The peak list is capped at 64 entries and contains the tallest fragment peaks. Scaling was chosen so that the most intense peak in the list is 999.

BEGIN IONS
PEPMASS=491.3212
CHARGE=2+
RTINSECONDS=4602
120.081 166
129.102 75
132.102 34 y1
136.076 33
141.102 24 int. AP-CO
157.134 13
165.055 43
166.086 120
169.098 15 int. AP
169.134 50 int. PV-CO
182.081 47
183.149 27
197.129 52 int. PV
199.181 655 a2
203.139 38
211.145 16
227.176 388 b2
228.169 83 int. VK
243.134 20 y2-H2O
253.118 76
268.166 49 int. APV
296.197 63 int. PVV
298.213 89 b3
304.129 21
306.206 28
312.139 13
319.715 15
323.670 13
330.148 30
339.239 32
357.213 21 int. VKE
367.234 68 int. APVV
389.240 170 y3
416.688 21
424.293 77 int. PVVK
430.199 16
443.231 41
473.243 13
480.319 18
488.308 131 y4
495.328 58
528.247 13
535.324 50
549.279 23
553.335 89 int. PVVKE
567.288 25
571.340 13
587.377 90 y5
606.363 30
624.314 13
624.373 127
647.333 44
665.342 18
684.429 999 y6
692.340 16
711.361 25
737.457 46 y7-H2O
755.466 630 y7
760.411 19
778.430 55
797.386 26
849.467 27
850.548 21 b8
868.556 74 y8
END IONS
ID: ILAPVVKEI (confidence 0.60); or LLAPVVKEI (confidence 0.35)
The sequence fits with Ile and with Leu.
Precursor neutral mass: 980.628 Da

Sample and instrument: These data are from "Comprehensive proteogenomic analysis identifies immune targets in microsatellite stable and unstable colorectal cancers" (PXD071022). The sample under study is from Homo sapiens. Protease: none. Instrument | Orbitrap Ascend.